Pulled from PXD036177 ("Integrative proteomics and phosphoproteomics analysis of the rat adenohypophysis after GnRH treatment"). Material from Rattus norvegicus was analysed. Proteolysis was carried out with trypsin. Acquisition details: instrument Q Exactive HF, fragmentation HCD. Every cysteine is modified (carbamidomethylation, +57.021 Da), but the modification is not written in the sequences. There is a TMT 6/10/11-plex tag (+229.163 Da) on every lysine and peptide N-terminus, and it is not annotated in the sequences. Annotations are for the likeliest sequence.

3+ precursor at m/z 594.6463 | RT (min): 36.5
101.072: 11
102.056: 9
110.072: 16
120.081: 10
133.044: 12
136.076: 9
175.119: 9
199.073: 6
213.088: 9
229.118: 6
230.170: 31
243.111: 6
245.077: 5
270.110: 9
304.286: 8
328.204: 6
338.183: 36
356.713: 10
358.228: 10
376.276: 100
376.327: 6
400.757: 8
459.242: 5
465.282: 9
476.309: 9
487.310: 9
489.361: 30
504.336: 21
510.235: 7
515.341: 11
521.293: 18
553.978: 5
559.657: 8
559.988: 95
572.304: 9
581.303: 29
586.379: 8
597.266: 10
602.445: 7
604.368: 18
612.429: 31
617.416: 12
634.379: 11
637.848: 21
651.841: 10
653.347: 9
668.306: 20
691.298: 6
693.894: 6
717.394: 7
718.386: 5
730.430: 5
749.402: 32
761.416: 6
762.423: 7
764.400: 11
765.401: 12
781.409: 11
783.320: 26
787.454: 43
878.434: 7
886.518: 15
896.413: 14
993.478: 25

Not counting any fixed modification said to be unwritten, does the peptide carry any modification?
No modifications to list.

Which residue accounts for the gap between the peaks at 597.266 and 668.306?
Difference 71.040, in line with alanine (A) (residue mass 71.037).

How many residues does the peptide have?
Its length is 16 residues.

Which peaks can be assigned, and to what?
- 175.12: y1 +R
- 338.18: y2 +Y
- 510.24: y4 +GD
- 597.27: y5 +S
- 668.31: y6 +A
- 783.32: y7 +D
- 896.41: y8 +L
- 515.34: b3 +TAL
- 586.38: b4 +A
- 730.43: b6 +SG
- 787.45: b7 +G
- 886.52: b8 +V
- 136.08: Y immonium
- 230.17: tag ion

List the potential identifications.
{"TALASGGVLDASGDYR": "99%"}

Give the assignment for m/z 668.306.
The peak at m/z 668.306 is the ion y6, which here means the last 6 residues (ASGDYR), charge 1+.